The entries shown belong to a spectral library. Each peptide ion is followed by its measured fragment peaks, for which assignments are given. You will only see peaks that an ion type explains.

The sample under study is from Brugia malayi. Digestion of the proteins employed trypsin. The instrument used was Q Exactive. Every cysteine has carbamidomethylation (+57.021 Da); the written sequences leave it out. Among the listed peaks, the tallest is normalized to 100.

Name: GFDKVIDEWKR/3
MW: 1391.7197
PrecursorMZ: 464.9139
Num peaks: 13
102.055 10 immonium E
120.081 100 immonium F
158.092 6 y1-NH3+
159.091 23 immonium W
175.118 32 y1+
177.102 50 a2+
205.096 7 b2+
300.665 8 y4-H2O++
303.213 9 y2+
489.292 11 y3+
618.334 8 y4+
733.361 11 y5+
846.443 8 y6+
Confidence: 99%

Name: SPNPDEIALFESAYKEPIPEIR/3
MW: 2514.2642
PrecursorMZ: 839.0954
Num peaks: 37
120.080 66 immonium F
136.075 34 immonium Y
157.097 63 a2+
167.081 12 b2-H2O+
175.118 31 y1+
184.108 12 PN-CO internal
185.092 56 b2+
185.128 11 IA internal
212.102 41 PN internal
213.086 44 PD internal
227.102 26 EP internal
277.117 14 FE internal
282.107 19 b3-NH3+
288.202 64 y2+
299.134 13 b3+
340.186 12 EPI internal
342.128 51 PDE internal
455.212 13 PDEI internal
497.270 26 y4-NH3+
514.296 25 y4+
526.249 17 PDEIA internal
724.432 100 y6+
777.729 15 y20+++
789.910 12 y13++
833.419 13 precursor-NH3+++
835.464 15 y7-H2O+
846.449 12 y14++
853.476 33 y7+
881.968 18 y15++
981.566 22 y8+
1109.072 49 y19++
1109.572 78 y19++ 13C
1144.630 24 y9+
1166.094 13 y20++
1302.695 17 y11+
1431.733 11 y12+
1578.795 21 y13+
Confidence: 99%

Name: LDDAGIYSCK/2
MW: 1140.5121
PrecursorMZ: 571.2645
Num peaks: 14
129.102 69 y1-H2O+
130.086 61 y1-NH3+
136.076 53 immonium Y
147.112 32 y1+
201.123 50 a2+
229.118 71 b2+
307.143 61 y2+
344.144 45 b3+
359.118 34 DDAG internal
394.175 65 y3+
557.237 73 y4+
727.346 100 y6+
913.406 77 y8+
1028.426 47 y9+
Confidence: 99%

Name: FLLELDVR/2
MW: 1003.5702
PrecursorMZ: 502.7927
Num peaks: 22
102.055 3 immonium E
120.081 100 immonium F
158.092 7 y1-NH3+
175.119 18 y1+
187.107 2 DV-CO internal
199.180 5 LL-CO internal
215.103 2 DV internal
215.139 10 LE-CO internal
227.174 2 LL internal
229.117 2 LD internal
233.164 62 a2+
243.133 10 LE internal
257.160 3 y2-NH3+
261.159 29 b2+
274.187 54 y2+
372.716 2 y6++
374.242 3 b3+
389.213 4 y3+
429.258 2 y7++
631.339 23 y5+
744.423 69 y6+
857.506 6 y7+
Confidence: 99%